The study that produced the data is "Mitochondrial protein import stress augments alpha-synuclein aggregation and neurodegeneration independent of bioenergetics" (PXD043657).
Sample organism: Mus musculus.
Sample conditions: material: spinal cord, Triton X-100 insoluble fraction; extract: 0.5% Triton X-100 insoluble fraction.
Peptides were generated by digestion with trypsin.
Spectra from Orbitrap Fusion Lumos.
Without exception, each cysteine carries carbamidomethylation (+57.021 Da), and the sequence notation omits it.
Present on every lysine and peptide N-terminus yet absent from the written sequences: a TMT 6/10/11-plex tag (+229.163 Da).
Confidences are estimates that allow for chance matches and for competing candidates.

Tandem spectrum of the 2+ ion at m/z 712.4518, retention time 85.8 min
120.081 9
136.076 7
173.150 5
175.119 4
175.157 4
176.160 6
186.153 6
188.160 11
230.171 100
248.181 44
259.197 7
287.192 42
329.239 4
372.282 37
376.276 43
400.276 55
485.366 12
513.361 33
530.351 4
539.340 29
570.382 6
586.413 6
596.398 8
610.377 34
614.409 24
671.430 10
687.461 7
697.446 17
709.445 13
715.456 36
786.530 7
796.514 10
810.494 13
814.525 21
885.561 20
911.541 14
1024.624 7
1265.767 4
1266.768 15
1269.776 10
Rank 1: GLLTTVAYK
Posterior probability: 99%
Next best: none in contention
Mods: only the fixed ones | Share of listed intensity explained: 81% | Protein: Glycerol kinase (Gk, Q64516) | Species: Mus musculus | Measured neutral mass: 1422.889 Da | Cleavage: one end was not made by the enzyme | Order taken from the database: none
Matched peaks:
230.17  whole tag
400.28  b2
376.28  y1
287.19  b1
372.28  a2
715.46  b5
610.38  y3
513.36  b3
539.34  y2
614.41  b4
814.53  b6
885.56  b7
697.45  b5-18
911.54  y6
709.45  y4
810.49  y5
485.37  a3
796.51  b6-18
596.40  b4-18
259.20  a1
687.46  a5
136.08  immonium Y
786.53  a6
1024.62  y7
586.41  a4